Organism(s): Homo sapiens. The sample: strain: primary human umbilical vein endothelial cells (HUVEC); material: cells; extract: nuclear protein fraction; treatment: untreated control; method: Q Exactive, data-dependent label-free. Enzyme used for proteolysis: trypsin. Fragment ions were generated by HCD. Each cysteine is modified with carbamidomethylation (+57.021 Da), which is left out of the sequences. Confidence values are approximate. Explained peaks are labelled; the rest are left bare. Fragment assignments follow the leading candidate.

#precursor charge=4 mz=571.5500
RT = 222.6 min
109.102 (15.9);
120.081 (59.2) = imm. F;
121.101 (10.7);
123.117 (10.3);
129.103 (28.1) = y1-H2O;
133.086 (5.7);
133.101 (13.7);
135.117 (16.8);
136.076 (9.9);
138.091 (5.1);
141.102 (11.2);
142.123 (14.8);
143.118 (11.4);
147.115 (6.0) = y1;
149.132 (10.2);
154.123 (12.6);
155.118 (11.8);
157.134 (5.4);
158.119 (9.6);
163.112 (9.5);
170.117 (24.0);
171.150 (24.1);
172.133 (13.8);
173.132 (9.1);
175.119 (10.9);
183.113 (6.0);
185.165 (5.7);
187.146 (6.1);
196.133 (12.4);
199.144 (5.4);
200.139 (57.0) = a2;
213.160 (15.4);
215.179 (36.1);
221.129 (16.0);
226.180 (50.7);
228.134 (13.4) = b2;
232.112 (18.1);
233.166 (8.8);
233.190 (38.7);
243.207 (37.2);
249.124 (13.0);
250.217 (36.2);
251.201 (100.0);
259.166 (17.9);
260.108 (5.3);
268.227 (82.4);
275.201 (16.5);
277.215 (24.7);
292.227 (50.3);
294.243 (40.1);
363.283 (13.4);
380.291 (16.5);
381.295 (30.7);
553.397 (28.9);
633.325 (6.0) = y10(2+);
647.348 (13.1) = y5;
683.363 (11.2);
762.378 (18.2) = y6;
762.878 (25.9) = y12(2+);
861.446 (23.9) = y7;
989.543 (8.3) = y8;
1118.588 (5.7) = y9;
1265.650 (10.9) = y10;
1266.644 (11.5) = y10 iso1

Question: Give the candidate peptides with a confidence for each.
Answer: NLVATFICVFEKVDENTRK
How sure: 99%
Runners-up: none found

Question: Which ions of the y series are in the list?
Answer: y1, y5, y6, y7, y8, y9, y10 and y12.

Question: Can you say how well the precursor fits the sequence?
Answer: Theoretical m/z = 571.5505, thus error = -0.9 ppm.

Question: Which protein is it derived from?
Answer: Pre-mRNA cleavage complex 2 protein Pcf11 (PCF11, O94913), residues 95 to 113.